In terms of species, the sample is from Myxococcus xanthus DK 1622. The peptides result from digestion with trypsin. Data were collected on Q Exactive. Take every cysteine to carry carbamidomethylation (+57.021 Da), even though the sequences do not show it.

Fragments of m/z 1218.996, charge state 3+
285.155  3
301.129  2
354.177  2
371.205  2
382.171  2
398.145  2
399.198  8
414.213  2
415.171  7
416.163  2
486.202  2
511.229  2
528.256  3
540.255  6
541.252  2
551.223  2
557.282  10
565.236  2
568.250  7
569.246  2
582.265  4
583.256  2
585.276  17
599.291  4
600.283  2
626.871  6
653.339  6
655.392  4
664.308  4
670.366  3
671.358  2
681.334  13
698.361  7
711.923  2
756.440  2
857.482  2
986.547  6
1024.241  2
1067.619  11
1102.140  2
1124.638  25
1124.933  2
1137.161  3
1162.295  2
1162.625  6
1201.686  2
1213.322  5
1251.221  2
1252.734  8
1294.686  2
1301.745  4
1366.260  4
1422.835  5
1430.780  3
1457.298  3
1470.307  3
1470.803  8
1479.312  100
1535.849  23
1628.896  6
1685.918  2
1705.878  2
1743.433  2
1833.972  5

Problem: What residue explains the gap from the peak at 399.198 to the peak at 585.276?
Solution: The observed gap, 186.078, agrees with the residue mass of tryptophan (W), 186.079.

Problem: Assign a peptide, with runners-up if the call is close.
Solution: AVNNWLPEETVEAFRTYLVGIKGPLTTPVGGGIR [99%]

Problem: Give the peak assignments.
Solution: 285.155 is b3 | 301.129 is int. NW | 371.205 is a4 | 382.171 is b4-NH3 | 399.198 is b4 | 414.213 is int. NWL | 415.171 is int. NNW | 528.256 is int. NNWL | 557.282 is a5 | 568.250 is b5-NH3 | 585.276 is b5 | 626.871 is y13²⁺ | 655.392 is y7 | 670.366 is a6 | 681.334 is b6-NH3 | 698.361 is b6 | 711.923 is y15²⁺ | 756.440 is y8 | 857.482 is y9 | 1067.619 is y11 | 1124.638 is y12 | 1137.161 is y22²⁺ | 1162.295 is y32³⁺ | 1162.625 is y32³⁺ 13C | 1201.686 is y23²⁺ | 1213.322 is parent-NH3³⁺ | 1251.221 is y24²⁺ | 1252.734 is y13 | 1294.686 is b23²⁺ | 1301.745 is y25²⁺ | 1366.260 is y26²⁺ | 1422.835 is y15 | 1430.780 is y27²⁺ | 1470.307 is y28-H2O²⁺ | 1470.803 is y28-NH3²⁺ | 1479.312 is y28²⁺ | 1535.849 is y29²⁺ | 1628.896 is y30²⁺ | 1685.918 is y31²⁺